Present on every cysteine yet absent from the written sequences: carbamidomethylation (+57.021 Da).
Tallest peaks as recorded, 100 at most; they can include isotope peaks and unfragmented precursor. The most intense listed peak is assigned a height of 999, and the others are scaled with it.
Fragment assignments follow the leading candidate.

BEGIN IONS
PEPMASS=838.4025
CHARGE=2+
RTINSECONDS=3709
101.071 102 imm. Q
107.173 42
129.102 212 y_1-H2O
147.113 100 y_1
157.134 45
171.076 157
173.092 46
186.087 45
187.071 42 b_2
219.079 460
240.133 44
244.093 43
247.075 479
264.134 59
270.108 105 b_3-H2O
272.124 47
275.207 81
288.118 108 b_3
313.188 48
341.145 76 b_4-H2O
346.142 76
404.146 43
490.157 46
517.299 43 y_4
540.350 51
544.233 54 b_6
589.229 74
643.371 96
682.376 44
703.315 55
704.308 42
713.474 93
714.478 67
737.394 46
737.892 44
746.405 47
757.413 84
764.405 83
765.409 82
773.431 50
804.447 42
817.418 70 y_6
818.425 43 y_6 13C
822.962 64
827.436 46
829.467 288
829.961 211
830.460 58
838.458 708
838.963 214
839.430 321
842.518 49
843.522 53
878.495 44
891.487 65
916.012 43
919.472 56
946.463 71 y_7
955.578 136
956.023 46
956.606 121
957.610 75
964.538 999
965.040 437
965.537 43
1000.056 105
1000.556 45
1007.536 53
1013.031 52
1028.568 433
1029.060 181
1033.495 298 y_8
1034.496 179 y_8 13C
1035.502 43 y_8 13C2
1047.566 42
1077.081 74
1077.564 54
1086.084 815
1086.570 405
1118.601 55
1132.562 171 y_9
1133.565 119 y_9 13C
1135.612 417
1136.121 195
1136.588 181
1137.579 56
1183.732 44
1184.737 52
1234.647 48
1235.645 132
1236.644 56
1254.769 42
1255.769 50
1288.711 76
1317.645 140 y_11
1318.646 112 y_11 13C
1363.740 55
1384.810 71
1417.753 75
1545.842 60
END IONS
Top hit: ADTAGQVSENWEQLK [0.90]
Mods: none; Elemental formula: C71H110N20O27; Calculated monoisotopic mass: 1674.7849 Da; Matched intensity: 16%; Precursor neutral mass: 1674.790 Da; Order not fixed by the main ion series: A1-D2, G5-Q6, N10-W11, E12-L14

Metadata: Cleavage enzyme: trypsin. Data were collected with HCD fragmentation on Orbitrap Exploris 480.